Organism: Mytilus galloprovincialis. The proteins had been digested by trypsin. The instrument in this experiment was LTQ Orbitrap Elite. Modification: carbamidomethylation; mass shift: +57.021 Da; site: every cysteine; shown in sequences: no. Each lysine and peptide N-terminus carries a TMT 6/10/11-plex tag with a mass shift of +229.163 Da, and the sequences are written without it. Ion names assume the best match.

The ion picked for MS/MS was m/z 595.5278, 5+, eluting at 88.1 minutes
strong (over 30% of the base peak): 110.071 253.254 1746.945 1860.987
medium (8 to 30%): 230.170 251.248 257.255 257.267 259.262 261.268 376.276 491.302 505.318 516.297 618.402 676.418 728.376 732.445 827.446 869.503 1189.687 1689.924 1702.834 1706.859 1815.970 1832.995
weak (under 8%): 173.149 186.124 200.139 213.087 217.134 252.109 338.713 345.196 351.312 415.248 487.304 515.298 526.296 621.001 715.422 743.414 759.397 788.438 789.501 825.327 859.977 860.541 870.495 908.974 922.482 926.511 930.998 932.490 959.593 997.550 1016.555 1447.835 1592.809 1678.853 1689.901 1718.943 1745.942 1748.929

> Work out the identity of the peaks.
Imm-H at 110.071 | cleaved tag at 230.170 | internal HN at 252.109 | b1 at 345.196 | y1 at 376.276 | y2-H2O at 487.304 | y2 at 505.318 | y3 at 618.402 | b11+++ at 621.001 | y4-NH3 at 715.422 | y4 at 732.445 | b7++ at 788.438 | y5 at 869.503 | b11-NH3++ at 922.482 | b11++ at 930.998 | b9 at 1689.924 | a10 at 1718.943 | b10 at 1746.945 | a11 at 1832.995 | b11 at 1860.987

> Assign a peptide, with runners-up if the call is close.
1. DKKEEEEGGGNPFHNLEK: secure, 99%

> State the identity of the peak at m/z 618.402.
m/z 618.402 is due to y3, that is, the last 3 residues (LEK), charge 1+.

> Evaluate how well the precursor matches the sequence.
The deviation from the calculated m/z of 595.5276 is +0.4 ppm.

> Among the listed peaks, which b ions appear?
b1, b7, b9, b10 and b11.

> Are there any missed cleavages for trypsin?
2: after K2 and K3.